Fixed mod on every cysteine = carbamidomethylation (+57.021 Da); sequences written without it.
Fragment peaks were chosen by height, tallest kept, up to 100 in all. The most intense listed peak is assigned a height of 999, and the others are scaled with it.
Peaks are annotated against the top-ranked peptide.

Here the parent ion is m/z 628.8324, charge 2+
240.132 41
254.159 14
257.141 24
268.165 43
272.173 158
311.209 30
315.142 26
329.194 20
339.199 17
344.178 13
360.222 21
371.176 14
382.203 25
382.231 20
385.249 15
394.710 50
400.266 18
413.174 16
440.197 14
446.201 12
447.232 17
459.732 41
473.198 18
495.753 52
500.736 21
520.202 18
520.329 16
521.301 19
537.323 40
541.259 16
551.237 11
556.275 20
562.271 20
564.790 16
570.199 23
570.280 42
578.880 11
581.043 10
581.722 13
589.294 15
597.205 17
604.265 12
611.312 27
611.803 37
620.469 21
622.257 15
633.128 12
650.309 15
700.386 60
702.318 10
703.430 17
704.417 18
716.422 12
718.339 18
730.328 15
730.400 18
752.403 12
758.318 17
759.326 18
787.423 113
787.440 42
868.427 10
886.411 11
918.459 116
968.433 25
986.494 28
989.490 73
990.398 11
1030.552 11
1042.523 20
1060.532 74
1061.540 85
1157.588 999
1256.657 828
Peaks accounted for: 272.173 y2; 400.266 y3; 537.323 y4; 700.386 y5; 787.423 y6; 918.459 y7; 459.732 y7^2; 989.490 y8; 1060.532 y9; 1157.588 y10; 268.165 b3; 339.199 b4; 254.159 y2-H2O; 1042.523 y9-H2O; 702.318 b7-H2O; 311.209 a4; 1256.657 prec; 240.132 internal-PAA; 371.176 internal-PAAM; 1061.540 y9+i
Candidate: VPAAMSYHKPR
Confidence: confident, 99%
Also possible: -
Modifications: none; Calculated mass: 1255.6496 Da; Cleavages seen: 9 of 10; Neutral mass: 1255.650 Da; Order not shown by the fragments: P10-R11

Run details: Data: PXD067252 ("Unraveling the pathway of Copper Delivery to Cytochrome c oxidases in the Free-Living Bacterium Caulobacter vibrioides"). The sample derives from Caulobacter vibrioides NA1000. Conditions of this sample: strain: NA1000; material: whole cells. The digest was prepared with trypsin. Analysis was carried out on timsTOF Pro.